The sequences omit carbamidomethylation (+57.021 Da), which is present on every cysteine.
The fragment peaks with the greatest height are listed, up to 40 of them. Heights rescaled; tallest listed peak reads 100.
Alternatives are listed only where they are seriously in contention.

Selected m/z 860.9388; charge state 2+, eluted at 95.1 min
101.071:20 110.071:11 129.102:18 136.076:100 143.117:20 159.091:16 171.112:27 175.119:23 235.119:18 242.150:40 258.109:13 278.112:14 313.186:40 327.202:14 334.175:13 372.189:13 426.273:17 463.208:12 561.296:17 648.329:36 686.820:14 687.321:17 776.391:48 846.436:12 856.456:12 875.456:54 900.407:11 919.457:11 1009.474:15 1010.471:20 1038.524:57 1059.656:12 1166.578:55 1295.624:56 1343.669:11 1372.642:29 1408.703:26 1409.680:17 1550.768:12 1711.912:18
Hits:
- AVAALEQYVQSSGLER, 90%
PTMs: none | Order not fixed by the main ion series: A1-V2, S12-E15
Peak assignments:
101.071 20 Imm-Q
110.071 11 ?
129.102 18 ?
136.076 100 Imm-Y
143.117 20 a2
159.091 16 ?
171.112 27 b2
175.119 23 y1
235.119 18 ?
242.150 40 b3
258.109 13 EQ internal
278.112 14 ?
313.186 40 b4
327.202 14 ?
334.175 13 ?
372.189 13 ?
426.273 17 b5
463.208 12 ?
561.296 17 y5
648.329 36 y6
686.820 14 ?
687.321 17 ?
776.391 48 y7
846.436 12 b8
856.456 12 ?
875.456 54 y8
900.407 11 ?
919.457 11 ?
1009.474 15 ?
1010.471 20 ?
1038.524 57 y9
1059.656 12 ?
1166.578 55 y10
1295.624 56 y11
1343.669 11 ?
1372.642 29 ?
1408.703 26 y12
1409.680 17 ?
1550.768 12 y14
1711.912 18 ?

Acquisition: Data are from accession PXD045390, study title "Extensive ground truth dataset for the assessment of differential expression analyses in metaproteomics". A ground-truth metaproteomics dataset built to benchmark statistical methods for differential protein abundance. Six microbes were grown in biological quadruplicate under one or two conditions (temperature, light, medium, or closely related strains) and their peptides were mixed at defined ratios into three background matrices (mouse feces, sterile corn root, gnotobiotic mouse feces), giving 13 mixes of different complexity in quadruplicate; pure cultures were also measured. Digestion was done with trypsin. Fragmentation was carried out by HCD, with Orbitrap Exploris 480 as the instrument.